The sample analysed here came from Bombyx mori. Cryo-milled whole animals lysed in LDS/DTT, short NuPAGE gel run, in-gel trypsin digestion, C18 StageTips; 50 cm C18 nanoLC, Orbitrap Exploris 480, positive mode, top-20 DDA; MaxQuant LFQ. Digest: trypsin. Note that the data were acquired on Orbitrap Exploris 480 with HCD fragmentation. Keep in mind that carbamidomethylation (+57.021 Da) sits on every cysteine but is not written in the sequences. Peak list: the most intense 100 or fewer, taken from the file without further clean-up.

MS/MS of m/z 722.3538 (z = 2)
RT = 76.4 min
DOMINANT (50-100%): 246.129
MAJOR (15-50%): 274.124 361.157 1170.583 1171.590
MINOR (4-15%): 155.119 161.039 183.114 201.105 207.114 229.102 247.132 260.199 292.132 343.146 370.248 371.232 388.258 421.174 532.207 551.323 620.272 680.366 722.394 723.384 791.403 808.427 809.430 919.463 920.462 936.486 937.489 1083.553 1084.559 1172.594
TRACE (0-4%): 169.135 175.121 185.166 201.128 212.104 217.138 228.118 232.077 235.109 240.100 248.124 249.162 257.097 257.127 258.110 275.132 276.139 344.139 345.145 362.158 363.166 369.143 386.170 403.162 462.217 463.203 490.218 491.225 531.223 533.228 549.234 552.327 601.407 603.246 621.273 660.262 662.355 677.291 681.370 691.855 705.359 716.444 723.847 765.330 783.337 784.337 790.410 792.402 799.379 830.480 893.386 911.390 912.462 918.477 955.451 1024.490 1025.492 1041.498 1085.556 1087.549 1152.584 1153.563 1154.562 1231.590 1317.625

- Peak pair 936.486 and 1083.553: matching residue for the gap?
  The two peaks differ by 147.067; this matches phenylalanine (F), residue mass 147.068.

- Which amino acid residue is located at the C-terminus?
  That is lysine (K).

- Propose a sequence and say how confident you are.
  CLSFQQEYQIK (very high)

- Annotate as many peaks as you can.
  260.199	y2
388.258	y3
551.323	y4
680.366	y5
808.427	y6
936.486	y7
1083.553	y8
1170.583	y9
274.124	b2
361.157	b3
893.386	b7
370.248	y3-H2O
371.232	y3-NH3
662.355	y5-H2O
790.410	y6-H2O
791.403	y6-NH3
918.477	y7-H2O
919.463	y7-NH3
1152.584	y9-H2O
1153.563	y9-NH3
343.146	b3-H2O
490.218	b4-H2O
246.129	a2
207.114	int(SF-CO)
235.109	int(SF)
240.100	int(QE-H2O)
257.127	int(QQ)
258.110	int(QE)
276.139	int(FQ)
292.132	int(YQ)
363.166	int(SFQ)
386.170	int(QQE)
403.162	int(QEY-H2O)
421.174	int(QEY)
491.225	int(SFQQ)
549.234	int(QQEY)
247.132	a2 iso1
362.158	b3 iso1
552.327	y4 iso1
681.370	y5 iso1
792.402	y6-NH3 iso1
809.430	y6 iso1
920.462	y7-NH3 iso1
937.489	y7 iso1
1084.559	y8 iso1
1085.556	y8 iso2
1154.562	y9-NH3 iso1
1171.590	y9 iso1
1172.594	y9 iso2